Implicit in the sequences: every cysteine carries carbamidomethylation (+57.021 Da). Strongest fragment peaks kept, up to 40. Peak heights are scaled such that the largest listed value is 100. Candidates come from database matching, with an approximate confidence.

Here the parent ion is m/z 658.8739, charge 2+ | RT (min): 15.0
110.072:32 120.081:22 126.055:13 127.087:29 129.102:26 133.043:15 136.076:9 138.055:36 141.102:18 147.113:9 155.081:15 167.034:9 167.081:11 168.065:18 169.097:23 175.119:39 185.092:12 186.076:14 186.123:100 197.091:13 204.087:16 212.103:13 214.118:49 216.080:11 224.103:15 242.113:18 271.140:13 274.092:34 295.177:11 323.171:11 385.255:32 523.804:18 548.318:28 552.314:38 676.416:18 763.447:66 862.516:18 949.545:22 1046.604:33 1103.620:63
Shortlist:
- NVGPSVSKYPLR: 99%
Modifications: none; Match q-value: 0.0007; From protein: Fibronectin (FN1, P02751)
Peaks accounted for: 127.087 int(GP-CO), 136.076 immonium Y, 155.081 int(GP), 167.081 int(PS-H2O), 175.119 y1, 185.092 int(PS), 186.123 a2, 197.091 b2-NH3, 214.118 b2, 224.103 int(GPS-H2O), 242.113 int(GPS), 271.140 b3, 385.255 y3, 523.804 y9²⁺, 548.318 y4, 552.314 y10²⁺, 676.416 y5, 763.447 y6, 862.516 y7, 949.545 y8, 1046.604 y9, 1103.620 y10

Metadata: Organism: Homo sapiens. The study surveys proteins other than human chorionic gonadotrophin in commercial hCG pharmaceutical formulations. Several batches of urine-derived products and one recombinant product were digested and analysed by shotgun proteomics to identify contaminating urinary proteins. Cleaved with trypsin. Data were collected with HCD fragmentation on Q Exactive.